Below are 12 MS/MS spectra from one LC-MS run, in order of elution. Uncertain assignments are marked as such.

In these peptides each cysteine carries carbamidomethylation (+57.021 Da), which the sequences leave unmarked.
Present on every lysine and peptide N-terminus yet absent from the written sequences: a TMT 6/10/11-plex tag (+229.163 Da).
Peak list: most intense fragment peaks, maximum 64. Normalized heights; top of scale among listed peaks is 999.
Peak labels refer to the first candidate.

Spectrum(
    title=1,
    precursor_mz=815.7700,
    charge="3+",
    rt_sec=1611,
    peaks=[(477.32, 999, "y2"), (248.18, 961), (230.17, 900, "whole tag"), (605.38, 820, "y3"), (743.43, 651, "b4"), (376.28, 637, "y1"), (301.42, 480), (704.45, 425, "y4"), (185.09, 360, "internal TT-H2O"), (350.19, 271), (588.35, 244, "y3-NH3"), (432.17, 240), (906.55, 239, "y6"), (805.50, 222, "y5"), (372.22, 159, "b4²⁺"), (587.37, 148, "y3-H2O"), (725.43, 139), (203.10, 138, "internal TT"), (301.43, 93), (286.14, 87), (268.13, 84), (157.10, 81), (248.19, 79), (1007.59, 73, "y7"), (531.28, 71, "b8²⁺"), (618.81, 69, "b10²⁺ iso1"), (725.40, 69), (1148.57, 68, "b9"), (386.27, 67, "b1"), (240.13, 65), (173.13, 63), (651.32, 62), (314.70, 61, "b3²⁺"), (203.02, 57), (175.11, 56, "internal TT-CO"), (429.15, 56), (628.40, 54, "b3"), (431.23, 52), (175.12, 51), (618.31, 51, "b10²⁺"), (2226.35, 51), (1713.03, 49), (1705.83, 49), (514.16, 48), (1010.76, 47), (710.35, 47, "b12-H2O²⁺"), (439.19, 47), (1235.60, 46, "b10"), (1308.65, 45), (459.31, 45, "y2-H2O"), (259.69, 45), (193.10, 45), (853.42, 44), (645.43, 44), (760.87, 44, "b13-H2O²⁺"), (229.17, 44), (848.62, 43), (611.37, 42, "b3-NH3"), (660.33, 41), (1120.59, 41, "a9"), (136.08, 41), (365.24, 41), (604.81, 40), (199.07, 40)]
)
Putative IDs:
  RLEN[+0.9840]GSSSSSTTTTTVQTK via the M+1 peak, 90%

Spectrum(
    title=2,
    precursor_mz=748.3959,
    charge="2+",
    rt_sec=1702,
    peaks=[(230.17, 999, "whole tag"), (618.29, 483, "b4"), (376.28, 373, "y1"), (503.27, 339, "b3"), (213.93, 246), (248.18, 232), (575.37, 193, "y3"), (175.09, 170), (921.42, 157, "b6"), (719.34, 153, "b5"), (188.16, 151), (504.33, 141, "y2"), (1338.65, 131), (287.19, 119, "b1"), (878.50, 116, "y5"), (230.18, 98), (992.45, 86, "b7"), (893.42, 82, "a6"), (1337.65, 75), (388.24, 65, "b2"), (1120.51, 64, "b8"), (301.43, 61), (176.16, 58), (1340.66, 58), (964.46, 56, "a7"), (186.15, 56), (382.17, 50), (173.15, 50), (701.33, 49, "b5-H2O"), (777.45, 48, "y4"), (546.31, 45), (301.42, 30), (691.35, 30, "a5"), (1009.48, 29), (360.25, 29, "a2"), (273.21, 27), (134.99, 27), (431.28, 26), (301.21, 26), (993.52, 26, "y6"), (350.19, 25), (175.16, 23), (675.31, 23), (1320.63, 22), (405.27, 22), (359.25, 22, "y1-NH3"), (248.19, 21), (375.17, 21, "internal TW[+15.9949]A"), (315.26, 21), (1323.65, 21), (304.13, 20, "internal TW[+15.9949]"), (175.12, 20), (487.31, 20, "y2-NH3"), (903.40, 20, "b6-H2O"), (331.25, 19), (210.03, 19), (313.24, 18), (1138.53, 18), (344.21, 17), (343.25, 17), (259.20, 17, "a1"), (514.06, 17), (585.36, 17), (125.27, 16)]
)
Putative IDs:
  GTDDTW[+15.9949]AQK, 90%
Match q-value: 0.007

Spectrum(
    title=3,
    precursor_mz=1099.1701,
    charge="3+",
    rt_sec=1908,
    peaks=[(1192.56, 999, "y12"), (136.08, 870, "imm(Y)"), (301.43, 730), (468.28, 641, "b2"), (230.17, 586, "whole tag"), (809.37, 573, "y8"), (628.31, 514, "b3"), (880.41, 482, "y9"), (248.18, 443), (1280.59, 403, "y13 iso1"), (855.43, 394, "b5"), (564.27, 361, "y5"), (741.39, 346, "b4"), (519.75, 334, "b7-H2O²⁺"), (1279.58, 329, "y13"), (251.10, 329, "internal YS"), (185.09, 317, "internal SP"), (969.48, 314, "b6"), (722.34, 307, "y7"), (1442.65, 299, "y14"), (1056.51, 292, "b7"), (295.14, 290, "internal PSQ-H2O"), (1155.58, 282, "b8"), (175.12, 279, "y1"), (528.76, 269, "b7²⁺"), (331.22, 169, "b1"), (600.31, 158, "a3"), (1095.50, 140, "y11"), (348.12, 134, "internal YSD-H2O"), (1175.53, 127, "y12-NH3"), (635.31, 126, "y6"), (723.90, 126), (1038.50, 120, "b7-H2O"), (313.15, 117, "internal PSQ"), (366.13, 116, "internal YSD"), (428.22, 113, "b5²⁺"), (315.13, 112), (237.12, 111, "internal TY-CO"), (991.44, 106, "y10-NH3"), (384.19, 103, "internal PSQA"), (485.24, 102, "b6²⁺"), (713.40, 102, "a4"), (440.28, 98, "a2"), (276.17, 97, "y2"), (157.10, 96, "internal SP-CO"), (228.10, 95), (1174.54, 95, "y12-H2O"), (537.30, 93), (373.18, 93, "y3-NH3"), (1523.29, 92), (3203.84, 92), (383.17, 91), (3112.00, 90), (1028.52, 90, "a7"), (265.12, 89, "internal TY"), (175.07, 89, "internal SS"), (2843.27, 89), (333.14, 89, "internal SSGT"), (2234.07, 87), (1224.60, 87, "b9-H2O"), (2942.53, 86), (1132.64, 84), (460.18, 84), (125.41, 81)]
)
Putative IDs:
  THCLNNSVSSGTYSDYSPSQASSASSNTR via the M+1 peak, 99%
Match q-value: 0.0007

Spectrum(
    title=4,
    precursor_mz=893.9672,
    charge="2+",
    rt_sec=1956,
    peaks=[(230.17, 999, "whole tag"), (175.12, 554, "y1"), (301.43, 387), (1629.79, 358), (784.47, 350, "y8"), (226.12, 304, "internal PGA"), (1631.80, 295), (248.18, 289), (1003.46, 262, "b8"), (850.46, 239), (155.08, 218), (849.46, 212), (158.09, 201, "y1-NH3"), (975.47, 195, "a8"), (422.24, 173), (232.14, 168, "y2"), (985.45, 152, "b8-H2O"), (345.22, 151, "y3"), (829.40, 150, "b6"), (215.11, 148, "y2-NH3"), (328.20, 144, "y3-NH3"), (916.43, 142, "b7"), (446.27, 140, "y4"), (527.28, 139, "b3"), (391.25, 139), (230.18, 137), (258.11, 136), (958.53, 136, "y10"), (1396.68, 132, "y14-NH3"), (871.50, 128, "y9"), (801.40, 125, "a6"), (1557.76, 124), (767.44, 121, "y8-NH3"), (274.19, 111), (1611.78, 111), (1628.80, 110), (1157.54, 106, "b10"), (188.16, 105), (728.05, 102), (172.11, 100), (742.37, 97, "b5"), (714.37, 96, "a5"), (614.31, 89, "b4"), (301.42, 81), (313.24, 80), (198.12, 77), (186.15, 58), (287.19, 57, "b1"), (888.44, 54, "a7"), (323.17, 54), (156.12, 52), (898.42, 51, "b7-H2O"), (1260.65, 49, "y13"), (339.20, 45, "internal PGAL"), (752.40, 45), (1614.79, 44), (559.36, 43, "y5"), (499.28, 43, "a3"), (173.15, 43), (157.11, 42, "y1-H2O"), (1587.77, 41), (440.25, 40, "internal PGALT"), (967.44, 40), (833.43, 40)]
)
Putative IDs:
  GSH[+15.9949]SQSSSPGALTLGR, 75%

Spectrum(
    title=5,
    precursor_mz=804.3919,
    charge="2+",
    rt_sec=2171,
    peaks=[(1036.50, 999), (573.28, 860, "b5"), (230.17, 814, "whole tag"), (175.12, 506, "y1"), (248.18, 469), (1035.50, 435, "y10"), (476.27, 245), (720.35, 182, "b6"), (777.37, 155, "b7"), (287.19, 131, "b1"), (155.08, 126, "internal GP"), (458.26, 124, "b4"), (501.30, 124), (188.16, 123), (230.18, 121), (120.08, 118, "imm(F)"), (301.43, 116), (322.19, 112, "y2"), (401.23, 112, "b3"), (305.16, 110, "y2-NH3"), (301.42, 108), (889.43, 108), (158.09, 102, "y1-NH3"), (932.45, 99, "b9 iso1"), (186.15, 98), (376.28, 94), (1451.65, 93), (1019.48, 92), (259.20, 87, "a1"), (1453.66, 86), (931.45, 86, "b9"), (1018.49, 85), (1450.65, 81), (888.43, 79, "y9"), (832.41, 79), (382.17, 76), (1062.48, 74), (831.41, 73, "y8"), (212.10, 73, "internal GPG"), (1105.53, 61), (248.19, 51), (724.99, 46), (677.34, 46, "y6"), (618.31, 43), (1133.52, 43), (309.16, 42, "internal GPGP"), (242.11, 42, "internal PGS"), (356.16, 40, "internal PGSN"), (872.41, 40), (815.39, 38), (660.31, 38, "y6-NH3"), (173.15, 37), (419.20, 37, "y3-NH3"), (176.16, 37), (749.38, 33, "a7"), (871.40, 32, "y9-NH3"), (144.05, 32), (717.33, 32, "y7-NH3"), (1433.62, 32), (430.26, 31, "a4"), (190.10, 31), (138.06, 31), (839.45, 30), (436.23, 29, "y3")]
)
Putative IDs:
  GGGGN[+0.9840]FGPGPGSNFR, 99%
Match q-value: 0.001

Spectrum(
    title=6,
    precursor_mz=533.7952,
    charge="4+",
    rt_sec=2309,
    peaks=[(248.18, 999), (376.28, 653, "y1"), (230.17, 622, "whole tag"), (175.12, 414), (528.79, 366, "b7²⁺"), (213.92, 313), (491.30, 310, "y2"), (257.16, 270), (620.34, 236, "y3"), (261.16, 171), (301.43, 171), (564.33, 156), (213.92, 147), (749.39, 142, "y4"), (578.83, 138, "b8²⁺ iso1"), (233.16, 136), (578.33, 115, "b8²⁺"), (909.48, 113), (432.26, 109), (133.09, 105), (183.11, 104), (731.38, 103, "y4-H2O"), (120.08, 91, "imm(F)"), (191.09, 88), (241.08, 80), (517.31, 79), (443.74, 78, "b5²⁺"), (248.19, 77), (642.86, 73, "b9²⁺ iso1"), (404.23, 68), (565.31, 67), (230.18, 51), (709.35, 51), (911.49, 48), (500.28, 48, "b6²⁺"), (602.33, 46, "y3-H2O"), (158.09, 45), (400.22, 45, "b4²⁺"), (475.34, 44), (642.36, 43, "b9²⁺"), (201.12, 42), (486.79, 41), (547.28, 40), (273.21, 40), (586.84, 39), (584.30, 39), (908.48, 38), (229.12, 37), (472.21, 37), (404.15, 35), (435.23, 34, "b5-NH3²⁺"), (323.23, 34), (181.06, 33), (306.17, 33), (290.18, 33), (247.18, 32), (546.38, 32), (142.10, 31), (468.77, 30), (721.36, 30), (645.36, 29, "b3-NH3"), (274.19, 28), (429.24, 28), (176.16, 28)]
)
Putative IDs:
  REFHSIGVQVEEDK via the M+1 peak, 99%
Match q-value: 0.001

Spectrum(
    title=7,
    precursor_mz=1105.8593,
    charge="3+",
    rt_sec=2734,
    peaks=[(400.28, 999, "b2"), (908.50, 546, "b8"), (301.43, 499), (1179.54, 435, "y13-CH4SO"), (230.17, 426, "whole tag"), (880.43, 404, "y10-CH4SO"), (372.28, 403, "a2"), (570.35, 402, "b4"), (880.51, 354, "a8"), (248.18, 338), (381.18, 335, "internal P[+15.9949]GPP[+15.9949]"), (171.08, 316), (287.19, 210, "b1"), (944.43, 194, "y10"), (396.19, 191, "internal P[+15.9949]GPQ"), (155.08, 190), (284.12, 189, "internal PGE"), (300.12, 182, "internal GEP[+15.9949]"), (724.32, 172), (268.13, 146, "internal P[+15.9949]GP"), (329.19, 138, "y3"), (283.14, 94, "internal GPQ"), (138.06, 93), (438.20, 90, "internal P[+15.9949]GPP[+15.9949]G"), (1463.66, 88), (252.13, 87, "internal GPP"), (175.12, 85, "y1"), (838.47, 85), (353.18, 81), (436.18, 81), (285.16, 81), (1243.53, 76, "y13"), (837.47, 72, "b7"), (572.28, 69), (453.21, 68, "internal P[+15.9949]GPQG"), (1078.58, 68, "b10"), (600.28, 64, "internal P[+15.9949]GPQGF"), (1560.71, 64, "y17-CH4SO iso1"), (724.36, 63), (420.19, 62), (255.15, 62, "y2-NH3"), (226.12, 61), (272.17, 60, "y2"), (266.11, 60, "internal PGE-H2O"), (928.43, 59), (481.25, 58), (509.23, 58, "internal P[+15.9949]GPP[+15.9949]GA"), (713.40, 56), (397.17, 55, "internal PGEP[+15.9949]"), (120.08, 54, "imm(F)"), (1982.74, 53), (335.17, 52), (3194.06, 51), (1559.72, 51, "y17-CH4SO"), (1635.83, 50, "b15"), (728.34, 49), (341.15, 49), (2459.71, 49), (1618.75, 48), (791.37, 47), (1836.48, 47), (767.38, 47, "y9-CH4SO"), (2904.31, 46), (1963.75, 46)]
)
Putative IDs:
  GLP[+15.9949]GPP[+15.9949]GAP[+15.9949]GPQGFQGPPGEP[+15.9949]GEP[+15.9949]GGSGPM[+15.9949]GPR, 35%

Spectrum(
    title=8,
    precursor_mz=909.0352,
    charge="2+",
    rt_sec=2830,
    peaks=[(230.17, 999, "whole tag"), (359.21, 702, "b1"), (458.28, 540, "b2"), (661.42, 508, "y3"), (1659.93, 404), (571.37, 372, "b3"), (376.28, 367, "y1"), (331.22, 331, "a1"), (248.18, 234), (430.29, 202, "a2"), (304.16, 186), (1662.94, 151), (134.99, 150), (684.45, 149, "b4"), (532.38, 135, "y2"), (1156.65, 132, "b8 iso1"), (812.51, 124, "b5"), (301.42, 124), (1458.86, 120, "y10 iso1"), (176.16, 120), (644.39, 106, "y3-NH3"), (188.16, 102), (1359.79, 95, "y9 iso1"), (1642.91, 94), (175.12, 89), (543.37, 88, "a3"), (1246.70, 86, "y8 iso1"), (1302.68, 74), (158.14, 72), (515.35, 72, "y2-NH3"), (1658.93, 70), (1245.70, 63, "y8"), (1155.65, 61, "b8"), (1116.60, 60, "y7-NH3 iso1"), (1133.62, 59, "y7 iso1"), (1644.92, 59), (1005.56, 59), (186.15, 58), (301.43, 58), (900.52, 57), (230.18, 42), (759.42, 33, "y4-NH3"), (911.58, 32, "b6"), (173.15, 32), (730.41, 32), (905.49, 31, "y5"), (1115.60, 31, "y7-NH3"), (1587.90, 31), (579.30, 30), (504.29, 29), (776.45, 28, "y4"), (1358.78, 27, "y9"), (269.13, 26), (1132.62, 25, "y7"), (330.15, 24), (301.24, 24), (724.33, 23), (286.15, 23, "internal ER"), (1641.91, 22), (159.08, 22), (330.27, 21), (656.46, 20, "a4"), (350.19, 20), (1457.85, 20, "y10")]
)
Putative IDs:
  EVLLQVEDERK via the M+1 peak, 99%
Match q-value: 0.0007

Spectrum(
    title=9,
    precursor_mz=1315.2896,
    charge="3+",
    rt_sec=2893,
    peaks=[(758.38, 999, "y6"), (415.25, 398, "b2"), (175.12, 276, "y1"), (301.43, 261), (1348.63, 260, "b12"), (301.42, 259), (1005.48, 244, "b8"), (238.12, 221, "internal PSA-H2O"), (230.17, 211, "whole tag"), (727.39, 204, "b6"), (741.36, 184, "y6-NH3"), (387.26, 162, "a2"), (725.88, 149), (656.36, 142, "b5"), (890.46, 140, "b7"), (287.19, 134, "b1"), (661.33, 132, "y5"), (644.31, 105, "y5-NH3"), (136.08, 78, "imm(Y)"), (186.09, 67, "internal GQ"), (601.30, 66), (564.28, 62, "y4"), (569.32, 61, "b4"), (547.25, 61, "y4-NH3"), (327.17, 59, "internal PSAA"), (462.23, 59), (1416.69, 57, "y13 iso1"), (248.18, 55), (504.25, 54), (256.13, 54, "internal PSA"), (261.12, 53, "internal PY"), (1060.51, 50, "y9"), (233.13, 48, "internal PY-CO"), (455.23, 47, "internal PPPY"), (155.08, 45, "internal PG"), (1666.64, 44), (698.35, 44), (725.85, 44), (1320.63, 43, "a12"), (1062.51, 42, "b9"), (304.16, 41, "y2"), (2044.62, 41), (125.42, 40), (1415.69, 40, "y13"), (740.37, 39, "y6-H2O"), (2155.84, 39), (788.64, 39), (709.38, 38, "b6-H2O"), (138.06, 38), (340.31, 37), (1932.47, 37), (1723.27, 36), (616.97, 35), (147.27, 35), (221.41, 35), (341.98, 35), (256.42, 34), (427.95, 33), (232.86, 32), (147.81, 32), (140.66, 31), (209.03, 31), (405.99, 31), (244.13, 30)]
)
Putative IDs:
  GQPGSAYDGTGQPSAAYLSM[+15.9949]SQGAVANANSTPPPYER via the M+1 peak, 65%
  GQPGSAYDGTGQP[+15.9949]SAAYLSMSQGAVANANSTPPPYER via the M+1 peak, 20%
The site of the modification is ambiguous.

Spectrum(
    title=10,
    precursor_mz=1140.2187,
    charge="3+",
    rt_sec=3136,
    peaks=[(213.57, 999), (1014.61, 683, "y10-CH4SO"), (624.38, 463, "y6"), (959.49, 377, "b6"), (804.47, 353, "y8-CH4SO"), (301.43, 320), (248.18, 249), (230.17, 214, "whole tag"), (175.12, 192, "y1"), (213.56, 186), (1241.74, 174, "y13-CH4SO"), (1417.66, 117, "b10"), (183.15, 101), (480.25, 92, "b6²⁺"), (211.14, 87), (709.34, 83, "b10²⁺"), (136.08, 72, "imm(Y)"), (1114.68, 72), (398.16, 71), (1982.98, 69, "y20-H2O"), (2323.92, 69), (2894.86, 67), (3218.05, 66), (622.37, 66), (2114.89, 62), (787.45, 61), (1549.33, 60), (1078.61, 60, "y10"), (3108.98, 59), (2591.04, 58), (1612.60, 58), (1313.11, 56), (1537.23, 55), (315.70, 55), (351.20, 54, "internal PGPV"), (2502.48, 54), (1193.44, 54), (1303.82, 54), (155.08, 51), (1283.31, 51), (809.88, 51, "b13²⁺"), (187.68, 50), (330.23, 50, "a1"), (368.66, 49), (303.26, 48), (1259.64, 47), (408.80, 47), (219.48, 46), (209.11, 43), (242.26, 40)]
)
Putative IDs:
  QRGSWDSQQDGSGYESDGAVPLPM[+15.9949]PGPVVR via the M+1 peak, 35%
  QRGSWDSQQDGSGYESDGAVP[+15.9949]LPMPGPVVR via the M+1 peak, 10%
  QRGSWDSQQDGSGYESDGAVPLP[+15.9949]MPGPVVR via the M+1 peak, 10%
The site of the modification is ambiguous.

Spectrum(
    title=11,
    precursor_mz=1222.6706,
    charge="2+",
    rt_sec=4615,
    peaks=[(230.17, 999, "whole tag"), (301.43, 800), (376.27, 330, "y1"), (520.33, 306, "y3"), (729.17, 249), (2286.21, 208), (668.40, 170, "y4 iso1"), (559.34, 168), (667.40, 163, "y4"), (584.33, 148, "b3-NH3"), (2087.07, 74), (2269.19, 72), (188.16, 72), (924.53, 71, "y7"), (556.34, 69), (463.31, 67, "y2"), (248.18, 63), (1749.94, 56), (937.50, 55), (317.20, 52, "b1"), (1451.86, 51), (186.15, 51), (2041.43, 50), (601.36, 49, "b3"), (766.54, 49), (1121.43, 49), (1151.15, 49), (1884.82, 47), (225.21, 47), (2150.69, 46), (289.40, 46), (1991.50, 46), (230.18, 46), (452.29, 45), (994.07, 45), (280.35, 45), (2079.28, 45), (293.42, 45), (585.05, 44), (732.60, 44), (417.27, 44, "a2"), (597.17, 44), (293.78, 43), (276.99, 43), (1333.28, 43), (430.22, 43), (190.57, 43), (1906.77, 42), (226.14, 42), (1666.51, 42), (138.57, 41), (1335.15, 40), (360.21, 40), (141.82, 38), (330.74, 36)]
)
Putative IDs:
  SQRPVSNSSSFLGSLFGSK via the M+1 peak, 80%
  SQRPVSN[+0.9840]SSSFLGSLFGSK, 10%
Either deamidation, or the instrument picked a heavier isotope.

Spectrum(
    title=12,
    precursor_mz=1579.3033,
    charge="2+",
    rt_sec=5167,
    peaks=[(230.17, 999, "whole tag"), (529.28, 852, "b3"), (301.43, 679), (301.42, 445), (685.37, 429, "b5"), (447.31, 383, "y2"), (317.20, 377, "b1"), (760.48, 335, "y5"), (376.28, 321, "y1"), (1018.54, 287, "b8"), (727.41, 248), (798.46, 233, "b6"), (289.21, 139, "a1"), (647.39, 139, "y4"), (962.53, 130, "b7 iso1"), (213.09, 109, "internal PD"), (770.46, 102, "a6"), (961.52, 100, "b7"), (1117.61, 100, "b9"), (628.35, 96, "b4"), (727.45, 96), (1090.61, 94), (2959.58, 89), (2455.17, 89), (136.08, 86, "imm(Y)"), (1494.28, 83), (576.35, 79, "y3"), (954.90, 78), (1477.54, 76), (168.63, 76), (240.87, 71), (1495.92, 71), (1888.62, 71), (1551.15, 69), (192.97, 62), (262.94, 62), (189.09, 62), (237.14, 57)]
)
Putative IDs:
  SPDVGLYGVIPECGETYQSDLAEAK via the M+1 peak, 99%
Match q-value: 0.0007

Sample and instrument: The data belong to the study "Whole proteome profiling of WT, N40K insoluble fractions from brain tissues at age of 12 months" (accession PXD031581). The analysed material came from Mus musculus. The sample: run type: fraction series; material: hippocampus; time: 12 months of age; extract: RIPA-insoluble fraction (8 M urea, 2% SDS); tmt mix: wild type and N40K transgenic; fraction: 36. Proteins were digested with trypsin. Setup: Q Exactive HF, HCD.